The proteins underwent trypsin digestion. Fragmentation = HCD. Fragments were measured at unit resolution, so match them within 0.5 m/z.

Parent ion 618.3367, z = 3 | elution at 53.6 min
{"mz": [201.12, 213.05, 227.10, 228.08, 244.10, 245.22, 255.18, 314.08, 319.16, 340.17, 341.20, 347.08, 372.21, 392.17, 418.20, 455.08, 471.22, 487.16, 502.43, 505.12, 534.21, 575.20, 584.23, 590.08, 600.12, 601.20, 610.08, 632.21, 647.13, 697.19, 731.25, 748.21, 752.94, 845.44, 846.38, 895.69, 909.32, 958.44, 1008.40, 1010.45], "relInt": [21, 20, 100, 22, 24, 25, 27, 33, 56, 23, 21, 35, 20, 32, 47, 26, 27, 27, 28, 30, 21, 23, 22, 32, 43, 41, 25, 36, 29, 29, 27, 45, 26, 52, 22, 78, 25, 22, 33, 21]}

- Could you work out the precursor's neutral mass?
  M = (m/z − 1.00728) × 3 = 1851.988 Da.

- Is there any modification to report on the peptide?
  No.

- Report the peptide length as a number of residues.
  16 residues.

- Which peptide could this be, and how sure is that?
  RLSAFGVNIFTLETER
Estimated confidence: 99%

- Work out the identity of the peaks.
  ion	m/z
y4	534.21
y5	647.13
y6	748.21
y8	1008.40
y8^2	505.12
b5	575.20
b6	632.21
b7	731.25
b8	845.44
b9	958.44
b3-NH3	340.17
b8+i	846.38

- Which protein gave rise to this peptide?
  Riboflavin biosynthesis protein RibD (ribD, P17618), residues 254 to 269.

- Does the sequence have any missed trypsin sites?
  No cut occurred after R1, so the count is 1.